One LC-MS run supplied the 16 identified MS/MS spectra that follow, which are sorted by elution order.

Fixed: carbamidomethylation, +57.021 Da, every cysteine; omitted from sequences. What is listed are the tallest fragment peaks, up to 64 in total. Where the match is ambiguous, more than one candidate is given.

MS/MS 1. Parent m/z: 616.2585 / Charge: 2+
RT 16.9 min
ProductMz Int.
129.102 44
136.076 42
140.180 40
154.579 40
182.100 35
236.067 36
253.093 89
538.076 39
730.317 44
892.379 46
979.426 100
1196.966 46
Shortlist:
1. DHSYYNYNR, 90%
Bond coverage: 2 of 8; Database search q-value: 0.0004
Peak annotations:
- imm Y, 136.08
- b2, 253.09
- y6, 892.38
- y7, 979.43

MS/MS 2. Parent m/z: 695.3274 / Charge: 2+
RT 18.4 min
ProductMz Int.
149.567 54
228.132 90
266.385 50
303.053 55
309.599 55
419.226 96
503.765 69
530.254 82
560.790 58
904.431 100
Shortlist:
1. LNEEDELQGSQK, 90%
Bond coverage: 3 of 11; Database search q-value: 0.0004
Peak annotations:
- b2, 228.13
- y4, 419.23
- y5-NH3, 530.25
- y8, 904.43

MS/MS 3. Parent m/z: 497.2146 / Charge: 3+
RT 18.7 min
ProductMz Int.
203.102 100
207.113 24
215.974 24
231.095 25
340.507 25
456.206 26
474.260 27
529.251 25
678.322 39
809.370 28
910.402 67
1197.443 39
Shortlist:
1. TEDSFTMCENKK, 90%
Bond coverage: 5 of 11; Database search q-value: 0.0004
Peak annotations:
- a2, 203.10
- b2, 231.10
- y8++, 529.25
- y5, 678.32
- y6, 809.37
- y7, 910.40

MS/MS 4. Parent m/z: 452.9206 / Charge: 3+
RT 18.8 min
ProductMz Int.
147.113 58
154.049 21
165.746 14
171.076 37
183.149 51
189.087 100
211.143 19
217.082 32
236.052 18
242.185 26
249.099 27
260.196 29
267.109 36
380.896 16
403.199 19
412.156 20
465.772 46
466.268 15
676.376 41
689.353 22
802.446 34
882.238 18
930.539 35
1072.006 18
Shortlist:
1. SEPIKLTQQNAK, 90%
Bond coverage: 5 of 11; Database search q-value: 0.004
Peak annotations:
- y1, 147.11
- internal PI-CO, 183.15
- a2, 189.09
- internal PI, 211.14
- b2, 217.08
- internal IK, 242.19
- y10+++, 380.90
- y8++, 465.77
- y6, 689.35
- y7, 802.45
- y8, 930.54

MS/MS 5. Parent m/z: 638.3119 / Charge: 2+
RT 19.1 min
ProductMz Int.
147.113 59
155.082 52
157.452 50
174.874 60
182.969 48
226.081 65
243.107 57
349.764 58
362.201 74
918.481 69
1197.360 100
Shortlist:
1. NQDTLNEVTNK, 90%
Bond coverage: 4 of 10; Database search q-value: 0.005
Peak annotations:
- y1, 147.11
- b2-NH3, 226.08
- b2, 243.11
- y3, 362.20
- y8, 918.48

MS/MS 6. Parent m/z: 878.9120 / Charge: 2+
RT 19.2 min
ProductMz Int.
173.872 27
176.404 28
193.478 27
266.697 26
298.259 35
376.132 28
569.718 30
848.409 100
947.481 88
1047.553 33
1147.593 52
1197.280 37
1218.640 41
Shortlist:
1. ASGCYATVVGQSEDGKK, 90%
Bond coverage: 5 of 16; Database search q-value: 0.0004
Peak annotations:
- b4, 376.13
- y8, 848.41
- y9, 947.48
- y11, 1147.59
- y12, 1218.64

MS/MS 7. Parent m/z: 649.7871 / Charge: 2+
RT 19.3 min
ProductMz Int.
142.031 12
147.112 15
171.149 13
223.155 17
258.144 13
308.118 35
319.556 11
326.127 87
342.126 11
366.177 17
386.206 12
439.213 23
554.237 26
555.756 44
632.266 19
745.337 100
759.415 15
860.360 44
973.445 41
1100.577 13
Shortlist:
1. GMHLDPEDQEK, 99%
Bond coverage: 5 of 10; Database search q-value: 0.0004
Peak annotations:
- y1, 147.11
- y2-H2O, 258.14
- b3-H2O, 308.12
- b3, 326.13
- internal DPE, 342.13
- internal HLD, 366.18
- y3-H2O, 386.21
- b4, 439.21
- b5, 554.24
- y9++, 555.76
- y6, 745.34
- y7, 860.36
- y8, 973.45

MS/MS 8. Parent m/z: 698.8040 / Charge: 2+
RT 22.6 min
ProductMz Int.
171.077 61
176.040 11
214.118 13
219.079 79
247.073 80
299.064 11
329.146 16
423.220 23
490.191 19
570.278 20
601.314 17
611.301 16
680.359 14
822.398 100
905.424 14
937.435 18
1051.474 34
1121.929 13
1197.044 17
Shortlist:
1. DMVNDPNYDSVK, 90%
Bond coverage: 5 of 11; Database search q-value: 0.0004
Peak annotations:
- internal VN, 214.12
- a2, 219.08
- b2, 247.07
- internal VND, 329.15
- internal DPNY, 490.19
- y5, 611.30
- y7, 822.40
- y8, 937.44
- y9, 1051.47

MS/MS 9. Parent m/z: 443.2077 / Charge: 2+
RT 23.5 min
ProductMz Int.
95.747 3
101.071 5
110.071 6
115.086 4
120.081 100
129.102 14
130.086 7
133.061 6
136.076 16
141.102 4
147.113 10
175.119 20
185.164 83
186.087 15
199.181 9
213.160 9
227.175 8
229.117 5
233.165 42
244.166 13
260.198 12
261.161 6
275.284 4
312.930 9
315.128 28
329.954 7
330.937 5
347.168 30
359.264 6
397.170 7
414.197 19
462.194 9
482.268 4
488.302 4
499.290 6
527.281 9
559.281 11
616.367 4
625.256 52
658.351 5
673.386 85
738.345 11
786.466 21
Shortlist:
1. FLYDGDR, 99%
Bond coverage: 5 of 6; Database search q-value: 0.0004
Peak annotations:
- imm F, 120.08
- imm Y, 136.08
- y1, 175.12
- a2, 233.17
- b2, 261.16
- y3, 347.17
- y4, 462.19
- y5, 625.26
- y6, 738.35

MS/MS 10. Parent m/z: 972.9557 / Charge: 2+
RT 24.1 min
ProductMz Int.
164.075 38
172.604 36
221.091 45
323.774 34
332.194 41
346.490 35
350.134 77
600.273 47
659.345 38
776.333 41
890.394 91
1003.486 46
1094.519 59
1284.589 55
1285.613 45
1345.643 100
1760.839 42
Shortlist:
1. YGEIHDNLLNSNDQGQK, 90%
Bond coverage: 6 of 16; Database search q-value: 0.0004
Peak annotations:
- b2, 221.09
- y3, 332.19
- b3, 350.13
- b5, 600.27
- y8, 890.39
- y9, 1003.49
- y12, 1345.64

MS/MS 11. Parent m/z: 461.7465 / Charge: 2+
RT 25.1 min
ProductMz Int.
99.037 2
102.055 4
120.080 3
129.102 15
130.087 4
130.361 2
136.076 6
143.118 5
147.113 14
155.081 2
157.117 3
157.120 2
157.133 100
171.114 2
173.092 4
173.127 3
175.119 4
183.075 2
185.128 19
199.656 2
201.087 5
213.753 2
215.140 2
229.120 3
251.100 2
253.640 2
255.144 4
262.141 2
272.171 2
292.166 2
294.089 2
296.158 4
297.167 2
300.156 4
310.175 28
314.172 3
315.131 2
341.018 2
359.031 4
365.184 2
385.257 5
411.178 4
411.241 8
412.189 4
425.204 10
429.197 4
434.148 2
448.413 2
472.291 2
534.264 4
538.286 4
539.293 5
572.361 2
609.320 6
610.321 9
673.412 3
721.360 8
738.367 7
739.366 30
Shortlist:
1. AIEALDYK, 99%
Bond coverage: 6 of 7; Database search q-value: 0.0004
Peak annotations:
- imm E, 102.06
- y1-H2O, 129.10
- y1-NH3, 130.09
- imm Y, 136.08
- y1, 147.11
- a2, 157.13
- internal EA-CO, 173.09
- internal EA-H2O, 183.08
- b2, 185.13
- internal EA, 201.09
- internal LD, 229.12
- y2-H2O, 292.17
- b3-H2O, 296.16
- internal ALD, 300.16
- y2, 310.18
- b3, 314.17
- y3, 425.20
- internal EALD, 429.20
- y4, 538.29
- y5, 609.32
- y6, 738.37

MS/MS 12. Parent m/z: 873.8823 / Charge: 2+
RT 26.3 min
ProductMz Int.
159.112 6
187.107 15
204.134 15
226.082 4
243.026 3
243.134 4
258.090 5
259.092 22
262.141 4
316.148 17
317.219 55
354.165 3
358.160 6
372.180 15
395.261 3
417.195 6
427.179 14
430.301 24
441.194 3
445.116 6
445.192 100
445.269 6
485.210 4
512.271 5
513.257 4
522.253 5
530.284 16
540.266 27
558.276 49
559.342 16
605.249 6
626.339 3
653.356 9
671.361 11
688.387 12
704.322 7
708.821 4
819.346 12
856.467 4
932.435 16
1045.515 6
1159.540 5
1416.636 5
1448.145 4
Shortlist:
1. ENSPCNIIDVNNDDK, 90%
Bond coverage: 8 of 14; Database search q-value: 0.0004
Peak annotations:
- b2-H2O, 226.08
- y2, 262.14
- y5, 605.25
- y6, 704.32
- y12++, 708.82
- y7, 819.35
- y8, 932.44
- y9, 1045.52
- y10, 1159.54
- y12, 1416.64

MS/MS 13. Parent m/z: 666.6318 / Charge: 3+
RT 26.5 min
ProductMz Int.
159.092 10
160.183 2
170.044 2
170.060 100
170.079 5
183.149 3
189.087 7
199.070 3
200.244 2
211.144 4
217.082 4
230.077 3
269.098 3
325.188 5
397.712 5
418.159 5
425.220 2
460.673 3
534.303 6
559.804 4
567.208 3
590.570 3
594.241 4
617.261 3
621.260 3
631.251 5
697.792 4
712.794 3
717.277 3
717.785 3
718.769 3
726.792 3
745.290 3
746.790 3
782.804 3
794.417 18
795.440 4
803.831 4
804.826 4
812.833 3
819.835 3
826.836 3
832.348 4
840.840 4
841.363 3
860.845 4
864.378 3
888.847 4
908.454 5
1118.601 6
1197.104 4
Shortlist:
1. DTSTNDMDPLNPYGSSKR, 90%
Bond coverage: 5 of 17; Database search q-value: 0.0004
Peak annotations:
- a2, 189.09
- b2-H2O, 199.07
- b2, 217.08
- y7++, 397.71
- y5, 534.30
- y10++, 559.80
- y7, 794.42
- y8, 908.45
- y10, 1118.60

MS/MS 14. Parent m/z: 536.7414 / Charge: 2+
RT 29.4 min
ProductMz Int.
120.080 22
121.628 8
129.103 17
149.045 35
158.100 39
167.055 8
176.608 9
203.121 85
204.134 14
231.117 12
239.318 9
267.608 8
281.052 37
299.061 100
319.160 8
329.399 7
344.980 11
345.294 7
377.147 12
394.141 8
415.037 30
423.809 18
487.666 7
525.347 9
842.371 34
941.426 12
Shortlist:
1. MVFNDFDGK, 99%
Bond coverage: 4 of 8; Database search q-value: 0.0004
Peak annotations:
- imm F, 120.08
- y1-H2O, 129.10
- a2, 203.12
- y2, 204.13
- b2, 231.12
- y3, 319.16
- internal FND, 377.15
- y7, 842.37
- y8, 941.43

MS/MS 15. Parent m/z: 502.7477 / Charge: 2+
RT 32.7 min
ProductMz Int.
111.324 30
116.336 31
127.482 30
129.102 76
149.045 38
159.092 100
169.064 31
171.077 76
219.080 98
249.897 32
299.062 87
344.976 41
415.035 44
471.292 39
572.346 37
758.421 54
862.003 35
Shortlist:
1. DMWTNPLK, 90%
Bond coverage: 3 of 7; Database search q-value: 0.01
Peak annotations:
- y1-H2O, 129.10
- imm W, 159.09
- a2, 219.08
- y4, 471.29
- y5, 572.35
- y6, 758.42

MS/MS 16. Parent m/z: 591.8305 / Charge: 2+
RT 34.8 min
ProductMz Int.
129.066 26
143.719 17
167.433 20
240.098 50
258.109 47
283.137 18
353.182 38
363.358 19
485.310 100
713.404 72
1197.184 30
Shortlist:
1. EQLVPMPQLK, 90%
Bond coverage: 3 of 9; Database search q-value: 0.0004
Peak annotations:
- b2-H2O, 240.10
- b2, 258.11
- b3-H2O, 353.18
- y4, 485.31
- y6, 713.40

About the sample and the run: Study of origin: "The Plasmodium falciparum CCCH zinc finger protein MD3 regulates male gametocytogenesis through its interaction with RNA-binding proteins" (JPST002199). Conditions of this sample: organism: Plasmodium falciparum. Protein cleavage by trypsin. Acquired with HCD fragmentation.